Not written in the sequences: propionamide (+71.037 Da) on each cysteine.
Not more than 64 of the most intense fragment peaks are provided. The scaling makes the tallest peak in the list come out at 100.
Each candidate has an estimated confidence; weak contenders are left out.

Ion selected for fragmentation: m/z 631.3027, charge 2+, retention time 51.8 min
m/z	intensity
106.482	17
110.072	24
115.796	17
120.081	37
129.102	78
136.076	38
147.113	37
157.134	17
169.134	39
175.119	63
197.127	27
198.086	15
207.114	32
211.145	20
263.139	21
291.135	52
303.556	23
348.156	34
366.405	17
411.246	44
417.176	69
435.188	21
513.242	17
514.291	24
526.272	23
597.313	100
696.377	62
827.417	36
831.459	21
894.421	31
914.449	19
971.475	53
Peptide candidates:
1. (+27.99)-YVGSMVADVHR [90%]
Modified residues: formylation on the N-terminus; Matched intensity: 58%; Neutral mass: 1260.591 Da; Stretches of unproven order: Y1-V2, V9-H10
Matched peaks: 110.072 is immonium H | 136.076 is immonium Y | 175.119 is y1 | 263.139 is a2 | 291.135 is b2 | 348.156 is b3 | 411.246 is y3 | 417.176 is b4-18 | 435.188 is b4 | 526.272 is y4 | 597.313 is y5 | 696.377 is y6 | 827.417 is y7 | 914.449 is y8 | 971.475 is y9

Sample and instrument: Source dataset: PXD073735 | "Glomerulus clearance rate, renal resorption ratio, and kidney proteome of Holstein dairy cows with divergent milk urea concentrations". The analysed material came from Bos taurus. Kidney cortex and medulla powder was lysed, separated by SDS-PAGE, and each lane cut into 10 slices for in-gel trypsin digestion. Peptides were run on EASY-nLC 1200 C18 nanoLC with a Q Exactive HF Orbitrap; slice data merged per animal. Experimental condition: strain: German Holstein; material: kidney cortex and medulla; medium: total mixed ration, 15% crude protein. Digested with trypsin. Tandem mass spectra were obtained on Q Exactive HF.